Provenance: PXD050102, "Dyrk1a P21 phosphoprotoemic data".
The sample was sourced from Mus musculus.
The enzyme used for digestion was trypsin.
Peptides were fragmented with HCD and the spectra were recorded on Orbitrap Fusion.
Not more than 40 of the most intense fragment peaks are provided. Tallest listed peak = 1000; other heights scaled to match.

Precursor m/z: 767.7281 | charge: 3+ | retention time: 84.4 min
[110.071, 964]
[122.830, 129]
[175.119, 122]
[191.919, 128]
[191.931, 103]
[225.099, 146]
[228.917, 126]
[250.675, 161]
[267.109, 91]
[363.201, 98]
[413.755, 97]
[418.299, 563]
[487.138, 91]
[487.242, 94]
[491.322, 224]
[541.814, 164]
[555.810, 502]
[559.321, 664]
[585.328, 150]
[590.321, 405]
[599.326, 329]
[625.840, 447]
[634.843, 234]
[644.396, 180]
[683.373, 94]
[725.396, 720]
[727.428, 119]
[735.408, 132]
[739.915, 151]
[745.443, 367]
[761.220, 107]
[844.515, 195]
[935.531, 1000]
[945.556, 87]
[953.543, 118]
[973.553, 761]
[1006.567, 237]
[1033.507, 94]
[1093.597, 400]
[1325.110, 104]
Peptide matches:
1) [+304.2071]-LPETVEHSAPLPS[+79.9663]PVSTR	99%
Mods: a TMTpro tag on the N-terminus and phosphorylation on S13
Theoretical neutral mass: 2300.1738 Da
Precursor error: -4.9 ppm
Share of listed intensity explained: 82%
Cleavages seen: 13 of 17
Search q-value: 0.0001
Protein's organism: Mus musculus
Measured neutral mass: 2300.162 Da
Order not fixed by the main ion series: P2-E3, P12-S13, P14-V15, S16-T17
Peak labels: y1+ +R 175.119, y3+ +ST 363.201, y5+ +PV 559.321, y9+ 1033.507, b1+ +[+304.2071]-L 418.299, b3+ +PE 644.396, b4+ +T 745.443, b5+ +V 844.515, b6+ +E 973.553, b7++ +H 555.810, b8++ +S 599.326, b9++ +A 634.843, b10++ +P 683.373, b11++ +L 739.915, y7-H3PO4+ 725.396, y9-H3PO4+ 935.531, y10-H3PO4+ 1006.567, y11-H3PO4+ 1093.597, b4-H2O+ 727.428, b8-H2O++ 590.321, b9-H2O++ 625.840, a6+ 945.556, internal-HS 225.099, internal-EH 267.109, imm. H 110.071